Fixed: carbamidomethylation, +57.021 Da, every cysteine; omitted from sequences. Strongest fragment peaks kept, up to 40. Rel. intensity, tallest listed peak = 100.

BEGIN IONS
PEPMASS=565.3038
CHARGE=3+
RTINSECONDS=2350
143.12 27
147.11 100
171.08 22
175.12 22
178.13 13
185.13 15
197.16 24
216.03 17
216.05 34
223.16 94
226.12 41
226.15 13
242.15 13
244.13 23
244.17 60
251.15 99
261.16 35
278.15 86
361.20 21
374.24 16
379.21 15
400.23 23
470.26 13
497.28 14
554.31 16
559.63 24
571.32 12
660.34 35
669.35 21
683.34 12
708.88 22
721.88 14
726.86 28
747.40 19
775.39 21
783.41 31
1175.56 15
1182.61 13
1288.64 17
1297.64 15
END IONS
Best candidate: KLDQLRQEYLEMK, 99%
Cleavages seen: 6 of 12; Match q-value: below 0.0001; Stretches of unproven order: Q4-E8, Y9-E11
Peak assignments: y1 at 147.11; y2 at 278.15; int(LDQL) at 470.26; b8-H2O++ at 497.28; precursor-NH3+++ at 559.63; y10-H2O++ at 660.34; y10++ at 669.35; y5 at 683.34; b11++ at 708.88; y11++ at 726.86; y12++ at 783.41

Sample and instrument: Sampled organism(s): Bos taurus. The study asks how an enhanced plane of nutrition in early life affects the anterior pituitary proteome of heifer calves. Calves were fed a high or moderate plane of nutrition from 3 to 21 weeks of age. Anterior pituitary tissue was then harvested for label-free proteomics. Conditions of this sample: material: anterior pituitary; time: 21 weeks of age. Protease: trypsin. Recorded with HCD fragmentation (instrument: Q Exactive HF).